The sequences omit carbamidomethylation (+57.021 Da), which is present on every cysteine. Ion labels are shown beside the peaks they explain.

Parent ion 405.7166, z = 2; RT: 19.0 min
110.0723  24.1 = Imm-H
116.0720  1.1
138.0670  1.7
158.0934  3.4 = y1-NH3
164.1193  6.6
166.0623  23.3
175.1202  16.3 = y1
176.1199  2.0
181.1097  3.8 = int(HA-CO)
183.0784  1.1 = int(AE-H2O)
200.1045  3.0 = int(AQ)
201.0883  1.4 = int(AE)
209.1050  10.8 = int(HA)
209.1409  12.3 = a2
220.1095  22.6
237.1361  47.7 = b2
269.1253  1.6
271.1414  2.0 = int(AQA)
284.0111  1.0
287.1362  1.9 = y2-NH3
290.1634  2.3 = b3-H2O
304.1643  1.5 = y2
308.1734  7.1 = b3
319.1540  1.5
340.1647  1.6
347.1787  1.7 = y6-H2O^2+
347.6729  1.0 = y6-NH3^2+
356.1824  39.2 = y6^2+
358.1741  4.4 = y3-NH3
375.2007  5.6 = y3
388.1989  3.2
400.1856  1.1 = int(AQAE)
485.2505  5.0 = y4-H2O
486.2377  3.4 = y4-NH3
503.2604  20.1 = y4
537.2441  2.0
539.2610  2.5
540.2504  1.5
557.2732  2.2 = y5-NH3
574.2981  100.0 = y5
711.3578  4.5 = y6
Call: VHAQAER, high
Bonds covered: 6 of 6; Protein match: Vimentin-type intermediate filament-associated coiled-coil protein (VMAC, Q2NL98); Location: 37-43; Protein's organism: Homo sapiens; Order not fixed by the main ion series: none

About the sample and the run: The sample was sourced from Homo sapiens. The peptide ions were fragmented by HCD.